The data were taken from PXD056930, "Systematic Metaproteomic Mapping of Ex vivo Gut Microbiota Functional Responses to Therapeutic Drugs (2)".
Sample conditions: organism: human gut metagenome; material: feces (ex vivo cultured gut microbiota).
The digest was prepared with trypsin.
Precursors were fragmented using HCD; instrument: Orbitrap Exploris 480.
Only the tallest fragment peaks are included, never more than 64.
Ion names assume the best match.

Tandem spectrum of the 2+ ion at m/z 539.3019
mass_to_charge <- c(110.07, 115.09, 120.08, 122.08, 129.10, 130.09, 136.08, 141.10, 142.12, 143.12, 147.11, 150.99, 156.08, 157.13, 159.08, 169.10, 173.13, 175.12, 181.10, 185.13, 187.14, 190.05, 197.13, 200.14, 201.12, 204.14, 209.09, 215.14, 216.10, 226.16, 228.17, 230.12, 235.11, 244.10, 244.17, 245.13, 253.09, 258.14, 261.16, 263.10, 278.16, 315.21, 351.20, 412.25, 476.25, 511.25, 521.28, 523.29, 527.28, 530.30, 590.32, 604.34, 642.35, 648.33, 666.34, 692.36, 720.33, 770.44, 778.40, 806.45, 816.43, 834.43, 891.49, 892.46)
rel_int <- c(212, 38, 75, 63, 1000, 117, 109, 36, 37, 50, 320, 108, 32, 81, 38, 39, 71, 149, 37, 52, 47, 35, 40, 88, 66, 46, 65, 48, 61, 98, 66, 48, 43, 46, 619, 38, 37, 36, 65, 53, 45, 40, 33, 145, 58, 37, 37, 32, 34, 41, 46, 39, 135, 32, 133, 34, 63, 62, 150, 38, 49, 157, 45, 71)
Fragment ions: 129.10 -> y1-H2O, 244.17 -> y2, 147.11 -> y1, 834.43 -> b8, 412.25 -> y4, 642.35 -> y6, 666.34 -> b6, 130.09 -> y1-NH3, 226.16 -> y2-H2O, 209.09 -> b2, 770.44 -> y7, 816.43 -> b8-H2O, 530.30 -> precursor-H2O²⁺, 315.21 -> y3, 181.10 -> a2, 523.29 -> y5-H2O, 648.33 -> b6-H2O
Candidate: [-17.0265]-QPVKTEPAPK
Probability correct: 0.99
PTMs: cyclisation to pyroglutamate on the N-terminus; Chemical formula: C49H80N12O15; Calculated monoisotopic mass: 1076.5866 Da; Bonds covered: 7 of 9; Order not fixed by the main ion series: Q1-P2, T5-E6